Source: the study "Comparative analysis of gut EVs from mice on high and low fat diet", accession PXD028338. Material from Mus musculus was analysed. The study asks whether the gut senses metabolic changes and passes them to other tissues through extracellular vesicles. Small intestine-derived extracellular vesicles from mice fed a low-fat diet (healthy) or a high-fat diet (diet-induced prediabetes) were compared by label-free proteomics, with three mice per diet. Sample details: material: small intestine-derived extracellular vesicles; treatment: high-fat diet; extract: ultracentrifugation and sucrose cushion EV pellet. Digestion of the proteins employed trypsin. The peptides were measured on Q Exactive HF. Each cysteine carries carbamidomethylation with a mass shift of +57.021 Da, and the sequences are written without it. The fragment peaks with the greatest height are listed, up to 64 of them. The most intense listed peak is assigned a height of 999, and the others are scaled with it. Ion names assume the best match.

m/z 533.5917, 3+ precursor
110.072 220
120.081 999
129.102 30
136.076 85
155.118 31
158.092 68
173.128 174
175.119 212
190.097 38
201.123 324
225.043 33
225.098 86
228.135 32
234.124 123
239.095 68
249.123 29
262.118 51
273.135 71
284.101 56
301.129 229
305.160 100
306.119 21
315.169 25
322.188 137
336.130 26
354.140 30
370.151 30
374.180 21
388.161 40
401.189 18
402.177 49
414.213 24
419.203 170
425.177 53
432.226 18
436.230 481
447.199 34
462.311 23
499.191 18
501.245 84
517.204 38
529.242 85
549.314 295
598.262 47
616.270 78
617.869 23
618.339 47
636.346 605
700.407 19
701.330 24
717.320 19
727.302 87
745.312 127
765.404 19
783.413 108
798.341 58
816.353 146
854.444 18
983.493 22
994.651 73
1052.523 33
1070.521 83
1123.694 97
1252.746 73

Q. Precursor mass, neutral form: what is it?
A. 1597.753 Da. Working: subtract the proton mass 1.00728 from the m/z, then multiply by 3.

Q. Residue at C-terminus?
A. Arginine (R).

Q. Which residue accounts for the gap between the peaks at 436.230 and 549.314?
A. Gap of 113.084 observed, consistent with residue mass 113.084 for leucine or isoleucine (L/I).

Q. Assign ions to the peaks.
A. imm. H = 110.072 | imm. F = 120.081 | imm. Y = 136.076 | y1-NH3 = 158.092 | y1 = 175.119 | a2 = 201.123 | int(HS) = 225.098 | int(IN) = 228.135 | int(NF-CO) = 234.124 | int(NF) = 262.118 | int(YH-CO) = 273.135 | int(YH) = 301.129 | y2-NH3 = 305.160 | y2 = 322.188 | int(HSE-H2O) = 336.130 | int(HSE) = 354.140 | int(YHS-H2O) = 370.151 | int(YHS) = 388.161 | int(LYH) = 414.213 | y3-NH3 = 419.203 | int(HSEA) = 425.177 | y3 = 436.230 | a4 = 501.245 | int(YHSE) = 517.204 | b4 = 529.242 | y4 = 549.314 | b5-H2O = 598.262 | b5 = 616.270 | y5-H2O = 618.339 | y5 = 636.346 | a6 = 717.320 | b6-H2O = 727.302 | b6 = 745.312 | y6-H2O = 765.404 | y6 = 783.413 | b7-H2O = 798.341 | b7 = 816.353 | y7 = 854.444 | y8 = 983.493 | y9-H2O = 1052.523 | y9 = 1070.521

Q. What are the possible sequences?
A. N[Deamidated]LYHSEAFSINFR
Estimated confidence: highly likely
Other candidates: -